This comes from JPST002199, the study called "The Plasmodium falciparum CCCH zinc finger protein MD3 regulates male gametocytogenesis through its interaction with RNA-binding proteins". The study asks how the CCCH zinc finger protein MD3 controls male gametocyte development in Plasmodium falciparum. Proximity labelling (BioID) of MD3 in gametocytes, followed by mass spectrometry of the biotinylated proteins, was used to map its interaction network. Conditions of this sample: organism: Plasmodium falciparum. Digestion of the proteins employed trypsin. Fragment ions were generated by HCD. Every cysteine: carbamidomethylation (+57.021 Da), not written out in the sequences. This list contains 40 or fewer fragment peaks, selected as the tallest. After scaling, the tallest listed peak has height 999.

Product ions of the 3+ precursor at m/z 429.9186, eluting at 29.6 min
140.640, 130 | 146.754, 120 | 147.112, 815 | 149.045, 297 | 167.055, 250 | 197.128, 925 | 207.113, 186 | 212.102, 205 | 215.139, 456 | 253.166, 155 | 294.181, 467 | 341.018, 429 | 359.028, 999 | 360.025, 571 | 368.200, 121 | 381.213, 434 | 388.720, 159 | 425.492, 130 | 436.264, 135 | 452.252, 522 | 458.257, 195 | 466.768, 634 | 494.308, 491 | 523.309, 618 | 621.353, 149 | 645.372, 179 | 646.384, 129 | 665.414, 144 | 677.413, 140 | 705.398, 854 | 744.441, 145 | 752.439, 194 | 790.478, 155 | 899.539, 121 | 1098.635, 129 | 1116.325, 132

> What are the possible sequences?
EIIRPNIASFK
Match probability: 0.99

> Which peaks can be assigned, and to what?
147.112 -> y1, 294.181 -> y2, 381.213 -> y3, 452.252 -> y4, 388.720 -> y7^2, 466.768 -> y8^2, 523.309 -> y9^2, 458.257 -> y8-NH3^2, 494.308 -> b4-H2O, 705.398 -> b6-H2O, 215.139 -> a2, 212.102 -> internal-PN